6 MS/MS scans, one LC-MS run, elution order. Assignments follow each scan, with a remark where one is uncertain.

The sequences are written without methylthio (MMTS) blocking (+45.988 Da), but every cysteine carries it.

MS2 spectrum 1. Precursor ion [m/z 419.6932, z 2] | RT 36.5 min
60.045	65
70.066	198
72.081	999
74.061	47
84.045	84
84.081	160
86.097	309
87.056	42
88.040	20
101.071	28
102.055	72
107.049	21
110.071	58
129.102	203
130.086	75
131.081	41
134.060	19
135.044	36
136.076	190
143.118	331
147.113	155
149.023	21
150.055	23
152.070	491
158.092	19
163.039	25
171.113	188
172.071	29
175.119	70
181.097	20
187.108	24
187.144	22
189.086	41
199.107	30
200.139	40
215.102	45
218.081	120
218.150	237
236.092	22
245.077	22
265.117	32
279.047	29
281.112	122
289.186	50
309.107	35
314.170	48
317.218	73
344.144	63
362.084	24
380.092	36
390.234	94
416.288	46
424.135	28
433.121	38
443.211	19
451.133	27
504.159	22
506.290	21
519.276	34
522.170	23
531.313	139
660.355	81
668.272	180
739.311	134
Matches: {"VACETAAK": "99%"}
Assignments:
- Imm-V, 72.081
- Imm-T, 74.061
- Imm-E-H2O, 84.045
- Imm-K-NH3, 84.081
- Imm-E, 102.055
- y1-H2O, 129.102
- y1-NH3, 130.086
- a2, 143.118
- y1, 147.113
- b2, 171.113
- y4-NH3++, 187.108
- y2-H2O, 200.139
- y2, 218.150
- int(CE), 279.047
- y3, 289.186
- int(CET-H2O), 362.084
- int(CET), 380.092
- y4, 390.234
- int(ACET), 451.133
- y5, 519.276
- y6, 668.272
- y7, 739.311

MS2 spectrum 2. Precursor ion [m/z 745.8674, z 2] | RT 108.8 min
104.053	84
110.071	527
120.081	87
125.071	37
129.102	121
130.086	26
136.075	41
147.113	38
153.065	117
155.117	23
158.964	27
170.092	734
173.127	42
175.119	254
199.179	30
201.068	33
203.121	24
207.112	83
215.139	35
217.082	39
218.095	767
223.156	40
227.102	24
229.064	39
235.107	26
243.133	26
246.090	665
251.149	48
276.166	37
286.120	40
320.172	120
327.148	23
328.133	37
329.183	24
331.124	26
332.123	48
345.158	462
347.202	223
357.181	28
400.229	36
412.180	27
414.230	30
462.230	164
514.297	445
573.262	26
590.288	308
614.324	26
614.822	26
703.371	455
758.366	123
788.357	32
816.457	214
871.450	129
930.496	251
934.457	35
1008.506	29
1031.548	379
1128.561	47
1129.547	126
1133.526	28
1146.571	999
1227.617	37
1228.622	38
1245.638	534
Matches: {"NMVDTNLLQDATR": "99%"}
Assignments:
- Imm-M, 104.053
- y1, 175.119
- int(DT), 217.082
- a2, 218.095
- b2-NH3, 229.064
- b2, 246.090
- y2, 276.166
- b3-H2O, 327.148
- b3-NH3, 328.133
- int(TNL), 329.183
- int(DTN), 331.124
- b3, 345.158
- y3, 347.202
- y4, 462.230
- y5-NH3, 573.262
- y5, 590.288
- y11-H2O++, 614.324
- y11-H2O++ iso1, 614.822
- y6, 703.371
- b7, 788.357
- y7, 816.457
- y8, 930.496
- y9, 1031.548
- y10-H2O, 1128.561
- y10-NH3, 1129.547
- y10, 1146.571
- y11-NH3, 1228.622
- y11, 1245.638

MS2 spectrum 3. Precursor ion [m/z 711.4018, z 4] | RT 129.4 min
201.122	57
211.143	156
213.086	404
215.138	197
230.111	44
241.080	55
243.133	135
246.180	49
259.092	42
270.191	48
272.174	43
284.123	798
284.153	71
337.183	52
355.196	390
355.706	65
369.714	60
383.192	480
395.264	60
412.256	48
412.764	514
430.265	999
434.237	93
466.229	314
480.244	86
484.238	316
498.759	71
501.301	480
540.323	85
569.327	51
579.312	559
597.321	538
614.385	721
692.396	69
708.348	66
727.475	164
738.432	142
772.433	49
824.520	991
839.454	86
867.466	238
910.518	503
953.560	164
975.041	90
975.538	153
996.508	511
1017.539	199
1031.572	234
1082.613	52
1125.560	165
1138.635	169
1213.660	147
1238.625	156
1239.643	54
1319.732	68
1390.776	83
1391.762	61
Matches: {"TGPKALPDAVTIIEPKEEEPILAPSVK": "90%"}
Assignments:
- y2, 246.180
- int(PDA), 284.123
- int(EPK-H2O), 337.183
- int(EPK), 355.196
- int(PDAV), 383.192
- int(PILA), 395.264
- y4-H2O, 412.256
- y8++, 412.764
- y4, 430.265
- int(EPKE), 484.238
- y5, 501.301
- y11-H2O++, 597.321
- y6, 614.385
- y7, 727.475
- y8, 824.520
- y9, 953.560
- y10, 1082.613

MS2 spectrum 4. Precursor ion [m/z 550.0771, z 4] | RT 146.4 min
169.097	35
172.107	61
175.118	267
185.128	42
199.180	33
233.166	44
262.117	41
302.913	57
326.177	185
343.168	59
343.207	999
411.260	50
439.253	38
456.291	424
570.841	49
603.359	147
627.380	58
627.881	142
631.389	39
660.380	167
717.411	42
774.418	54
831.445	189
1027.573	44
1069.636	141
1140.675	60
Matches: {"IKNFKPDLIIAIGGGGFIPAR": "98%"}
Assignments:
- int(PA), 169.097
- y3++, 172.107
- y1, 175.118
- int(IA), 185.128
- int(NF), 262.117
- y3-NH3, 326.177
- y3, 343.207
- int(PDLI), 439.253
- y4, 456.291
- y5, 603.359
- b11++, 627.380
- b5, 631.389
- y6, 660.380
- y8, 774.418
- y9, 831.445
- b9, 1069.636

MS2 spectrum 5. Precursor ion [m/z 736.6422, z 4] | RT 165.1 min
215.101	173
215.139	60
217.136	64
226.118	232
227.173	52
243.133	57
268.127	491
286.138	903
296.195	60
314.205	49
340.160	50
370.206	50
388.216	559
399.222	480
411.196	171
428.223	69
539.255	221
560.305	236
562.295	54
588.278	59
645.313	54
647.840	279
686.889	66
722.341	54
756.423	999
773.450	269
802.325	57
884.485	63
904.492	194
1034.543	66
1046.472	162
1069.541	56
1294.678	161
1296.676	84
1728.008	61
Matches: {"[+42.0106]-ATALYTANDFILISLPQNAQPVTAPGSK": "90%"}
Assignments:
- b2, 215.101
- int(PQ), 226.118
- int(IL), 227.173
- b3-H2O, 268.127
- b3, 286.138
- int(LIS-H2O), 296.195
- int(LIS), 314.205
- int(PQN), 340.160
- y4-H2O, 370.206
- y4, 388.216
- b4, 399.222
- int(PQNA), 411.196
- int(PQNAQ), 539.255
- y6, 560.305
- b5, 562.295
- b6-H2O, 645.313
- y13++, 647.840
- y8, 756.423
- y9, 884.485
- y13, 1294.678

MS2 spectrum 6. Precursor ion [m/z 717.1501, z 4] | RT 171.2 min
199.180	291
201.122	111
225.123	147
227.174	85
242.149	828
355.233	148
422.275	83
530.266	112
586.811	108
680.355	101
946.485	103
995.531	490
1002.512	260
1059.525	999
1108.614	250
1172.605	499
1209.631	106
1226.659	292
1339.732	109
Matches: {"IQLIDNLLDKVDSIIIGGGM[+15.9949]AFTFKK": "60%"}
Assignments:
- int(LI-CO), 199.180
- int(SI), 201.122
- b2-NH3, 225.123
- int(LI), 227.174
- b2, 242.149
- b3, 355.233
- y3, 422.275
- y10++, 530.266
- y11++, 586.811
- b6-NH3, 680.355
- y10-CH4SO, 995.531
- y9, 1002.512
- y10, 1059.525
- y11-CH4SO, 1108.614
- y11, 1172.605

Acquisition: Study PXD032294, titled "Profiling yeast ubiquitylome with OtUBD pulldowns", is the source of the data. This sample is of Saccharomyces cerevisiae origin. Sample conditions: material: whole cell lysate, affinity pulldown eluate; medium: YPD; time: mid-exponential phase. Proteolysis: trypsin. Spectrometer: Q Exactive.